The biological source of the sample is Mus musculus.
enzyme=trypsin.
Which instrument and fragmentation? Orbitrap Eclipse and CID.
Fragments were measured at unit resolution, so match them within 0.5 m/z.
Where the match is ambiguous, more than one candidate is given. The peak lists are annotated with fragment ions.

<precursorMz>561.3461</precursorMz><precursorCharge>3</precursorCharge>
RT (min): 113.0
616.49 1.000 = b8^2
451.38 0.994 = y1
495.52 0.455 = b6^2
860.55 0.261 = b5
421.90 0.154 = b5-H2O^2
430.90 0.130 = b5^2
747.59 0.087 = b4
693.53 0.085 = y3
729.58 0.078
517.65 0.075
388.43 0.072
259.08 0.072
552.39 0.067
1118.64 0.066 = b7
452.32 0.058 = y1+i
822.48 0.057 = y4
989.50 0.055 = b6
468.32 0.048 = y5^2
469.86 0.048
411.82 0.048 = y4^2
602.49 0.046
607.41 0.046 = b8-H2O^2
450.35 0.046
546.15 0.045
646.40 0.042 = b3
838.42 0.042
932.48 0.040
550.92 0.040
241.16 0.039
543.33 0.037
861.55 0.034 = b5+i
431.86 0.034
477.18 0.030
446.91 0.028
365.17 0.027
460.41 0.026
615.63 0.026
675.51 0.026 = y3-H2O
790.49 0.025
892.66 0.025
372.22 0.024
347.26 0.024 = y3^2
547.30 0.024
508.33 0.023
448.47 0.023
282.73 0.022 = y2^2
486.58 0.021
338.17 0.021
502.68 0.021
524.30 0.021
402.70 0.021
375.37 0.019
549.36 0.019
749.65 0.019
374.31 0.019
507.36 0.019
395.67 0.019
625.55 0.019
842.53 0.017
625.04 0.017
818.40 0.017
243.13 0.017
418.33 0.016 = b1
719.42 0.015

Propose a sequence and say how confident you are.
(+304.21)-IVETIEELK(+304.21) [99%]

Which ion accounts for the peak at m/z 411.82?
That peak, m/z 411.82, is y4^2: the last 4 residues (EELK), charge 2+.